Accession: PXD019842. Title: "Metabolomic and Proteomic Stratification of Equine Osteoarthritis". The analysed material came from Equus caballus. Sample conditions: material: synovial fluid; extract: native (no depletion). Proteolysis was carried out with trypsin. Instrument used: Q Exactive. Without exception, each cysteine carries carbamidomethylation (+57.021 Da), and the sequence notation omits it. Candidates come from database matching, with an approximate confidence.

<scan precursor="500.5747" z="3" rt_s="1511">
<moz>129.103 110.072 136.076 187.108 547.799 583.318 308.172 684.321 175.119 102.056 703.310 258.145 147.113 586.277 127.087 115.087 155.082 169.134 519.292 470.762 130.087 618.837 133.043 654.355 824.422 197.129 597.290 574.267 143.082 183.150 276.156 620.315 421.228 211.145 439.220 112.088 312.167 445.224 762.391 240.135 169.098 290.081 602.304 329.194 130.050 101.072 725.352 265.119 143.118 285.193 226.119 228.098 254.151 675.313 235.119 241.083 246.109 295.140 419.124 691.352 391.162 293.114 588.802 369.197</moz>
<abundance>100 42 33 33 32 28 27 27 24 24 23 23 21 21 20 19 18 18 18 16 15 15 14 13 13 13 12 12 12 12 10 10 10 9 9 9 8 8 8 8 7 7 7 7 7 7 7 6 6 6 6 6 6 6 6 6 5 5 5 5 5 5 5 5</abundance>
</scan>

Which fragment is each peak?
* 102.056 = immonium E
* 129.103 = y1-H2O+
* 130.087 = y1-NH3+
* 133.043 = immonium C(cam)
* 136.076 = immonium Y
* 147.113 = y1+
* 169.098 = b2-NH3+
* 228.098 = SGT-H2O internal
* 246.109 = SGT internal
* 258.145 = y2-H2O+
* 276.156 = y2+
* 285.193 = b3+
* 419.124 = CEE internal
* 439.220 = y3+
* 445.224 = b4+
* 574.267 = b5+
* 597.290 = y5+
* 675.313 = a6+
* 684.321 = y6+
* 703.310 = b6+

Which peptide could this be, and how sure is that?
KGVCEEISGTYEK, near certain
Probable co-eluting peptide: VAHPNTAAAAGPVVRPCPGR (4+), giving y1+ 175.119, b3+ 308.172, y3+ 329.194, y5+ 586.277, b6+ 620.315, b7+ 691.352, b8+ 762.391